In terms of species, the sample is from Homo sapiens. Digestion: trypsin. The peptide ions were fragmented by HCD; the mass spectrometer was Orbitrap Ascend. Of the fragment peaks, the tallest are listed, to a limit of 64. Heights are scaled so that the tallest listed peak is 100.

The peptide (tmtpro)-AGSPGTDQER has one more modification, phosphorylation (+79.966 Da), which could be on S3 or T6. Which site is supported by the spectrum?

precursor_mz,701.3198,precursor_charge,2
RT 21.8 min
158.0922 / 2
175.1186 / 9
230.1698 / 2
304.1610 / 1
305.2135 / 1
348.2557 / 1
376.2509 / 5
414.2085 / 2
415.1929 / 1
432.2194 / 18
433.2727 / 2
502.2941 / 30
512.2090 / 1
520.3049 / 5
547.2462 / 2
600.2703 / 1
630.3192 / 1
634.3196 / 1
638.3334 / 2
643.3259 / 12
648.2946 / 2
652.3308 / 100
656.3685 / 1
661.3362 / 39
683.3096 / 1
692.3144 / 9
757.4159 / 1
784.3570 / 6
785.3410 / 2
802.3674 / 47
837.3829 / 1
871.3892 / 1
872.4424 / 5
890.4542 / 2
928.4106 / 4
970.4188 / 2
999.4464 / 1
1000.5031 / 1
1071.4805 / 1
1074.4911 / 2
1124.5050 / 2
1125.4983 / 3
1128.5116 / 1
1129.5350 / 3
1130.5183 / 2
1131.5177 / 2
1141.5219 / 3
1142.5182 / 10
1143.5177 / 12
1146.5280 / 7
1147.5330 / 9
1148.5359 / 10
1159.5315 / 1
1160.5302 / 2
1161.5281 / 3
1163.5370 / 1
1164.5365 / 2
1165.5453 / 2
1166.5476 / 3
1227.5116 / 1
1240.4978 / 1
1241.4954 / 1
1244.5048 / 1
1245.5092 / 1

The peptide is (tmtpro)-AGS(ph)PGTDQER, with the modification on S3. For b_3 at 600.2703, y_5 at 648.2946 and y_7 at 802.3674, S3 gives a match and placement on T6 gives none.

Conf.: 99%
Interpreted peaks: 158.0922 y_1-NH3; 175.1186 y_1; 304.1610 y_2; 305.2135 tag ion; 348.2557 a_1; 376.2509 b_1; 414.2085 y_3-H2O; 415.1929 y_3-NH3; 432.2194 y_3; 433.2727 b_2; 502.2941 b_3-H3PO4; 547.2462 y_4; 600.2703 b_3; 648.2946 y_5; 652.3308 prec-H3PO4²⁺; 656.3685 b_5-H3PO4; 692.3144 prec-H2O²⁺; 757.4159 b_6-H3PO4; 784.3570 y_7-H2O; 785.3410 y_7-NH3; 802.3674 y_7; 837.3829 b_6-H2O; 871.3892 y_8-H3PO4; 872.4424 b_7-H3PO4; 928.4106 y_9-H3PO4; 970.4188 b_7; 1000.5031 b_8-H3PO4; 1129.5350 b_9-H3PO4; 1227.5116 b_9